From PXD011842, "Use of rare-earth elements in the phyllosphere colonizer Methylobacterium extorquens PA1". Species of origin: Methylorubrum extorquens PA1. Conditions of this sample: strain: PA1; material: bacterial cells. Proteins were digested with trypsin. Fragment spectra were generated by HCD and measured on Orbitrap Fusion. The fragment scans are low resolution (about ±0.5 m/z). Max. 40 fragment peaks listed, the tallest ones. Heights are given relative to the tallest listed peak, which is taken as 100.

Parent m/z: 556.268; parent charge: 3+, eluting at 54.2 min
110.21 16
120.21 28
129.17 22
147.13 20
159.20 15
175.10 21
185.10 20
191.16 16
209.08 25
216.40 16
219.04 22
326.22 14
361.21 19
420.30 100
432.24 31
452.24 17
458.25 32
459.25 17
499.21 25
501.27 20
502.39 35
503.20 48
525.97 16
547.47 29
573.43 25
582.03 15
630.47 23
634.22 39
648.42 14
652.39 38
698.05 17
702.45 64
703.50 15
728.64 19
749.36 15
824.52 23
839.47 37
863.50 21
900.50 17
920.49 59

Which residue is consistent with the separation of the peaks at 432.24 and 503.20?
The distance between the peaks is 70.96, which fits the residue mass of alanine (A), 71.04.

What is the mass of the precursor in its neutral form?
1665.782 Da, which is the difference m/z − 1.00728 multiplied by 3.

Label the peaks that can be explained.
immonium F (120.21), b3++ (159.20), y1+ (175.10), y3+ (361.21), y4+ (432.24), b5+ (501.27), y5+ (503.20), y6+ (634.22), b6+ (648.42), y7+ (749.36), y9+ (863.50), b10-H2O+ (900.50), y10+ (920.49)

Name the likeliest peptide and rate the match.
QSTAIFVGGGDMAAGER (secure, 99%)

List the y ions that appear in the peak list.
y1, y3, y4, y5, y6, y7, y9 and y10.